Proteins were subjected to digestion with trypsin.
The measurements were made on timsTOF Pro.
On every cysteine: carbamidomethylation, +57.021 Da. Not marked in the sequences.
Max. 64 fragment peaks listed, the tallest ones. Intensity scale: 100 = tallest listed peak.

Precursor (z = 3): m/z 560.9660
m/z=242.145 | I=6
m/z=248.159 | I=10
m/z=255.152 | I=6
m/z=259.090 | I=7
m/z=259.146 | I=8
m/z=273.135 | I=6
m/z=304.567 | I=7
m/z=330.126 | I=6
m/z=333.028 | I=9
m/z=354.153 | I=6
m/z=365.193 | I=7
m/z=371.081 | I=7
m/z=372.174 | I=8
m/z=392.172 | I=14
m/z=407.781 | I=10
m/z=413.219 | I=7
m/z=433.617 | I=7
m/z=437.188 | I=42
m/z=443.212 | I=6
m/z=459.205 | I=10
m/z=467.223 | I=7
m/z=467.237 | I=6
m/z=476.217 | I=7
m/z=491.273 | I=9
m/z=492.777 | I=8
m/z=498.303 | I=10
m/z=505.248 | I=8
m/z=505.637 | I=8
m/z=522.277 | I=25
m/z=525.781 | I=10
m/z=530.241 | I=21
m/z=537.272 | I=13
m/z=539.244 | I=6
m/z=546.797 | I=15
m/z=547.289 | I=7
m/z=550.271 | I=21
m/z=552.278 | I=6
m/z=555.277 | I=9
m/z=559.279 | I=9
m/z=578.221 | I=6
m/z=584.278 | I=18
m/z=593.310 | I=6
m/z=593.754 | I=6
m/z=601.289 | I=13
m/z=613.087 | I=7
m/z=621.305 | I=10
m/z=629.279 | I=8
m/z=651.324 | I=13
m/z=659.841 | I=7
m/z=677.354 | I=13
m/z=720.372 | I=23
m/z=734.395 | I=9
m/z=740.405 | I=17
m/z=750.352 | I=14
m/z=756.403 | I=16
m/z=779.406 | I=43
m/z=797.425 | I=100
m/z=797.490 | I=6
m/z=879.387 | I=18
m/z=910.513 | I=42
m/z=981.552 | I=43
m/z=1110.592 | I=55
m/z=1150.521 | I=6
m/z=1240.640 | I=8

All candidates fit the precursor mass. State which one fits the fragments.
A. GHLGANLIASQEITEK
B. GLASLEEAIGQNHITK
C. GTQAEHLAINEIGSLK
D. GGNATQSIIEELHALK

Which one? B, GLASLEEAIGQNHITK. The number of matched b and y ions is 2 for A, 9 for B, 0 for C and 0 for D.

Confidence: 0.99
Explained peaks: 797.425 [y7] | 1110.592 [y10] | 981.552 [y9] | 779.406 [y7-H2O] | 910.513 [y8] | 437.188 [internal GQNH] | 720.372 [y13²⁺] | 740.405 [y6] | 546.797 [y10-H2O²⁺] | 498.303 [y4] | 248.159 [y2] | 459.205 [internal SLEE] | 491.273 [y9²⁺] | 372.174 [internal LEE] | 365.193 [internal NHI] | 547.289 [y10-NH3²⁺] | 259.090 [internal EE] | 443.212 [internal LEEA]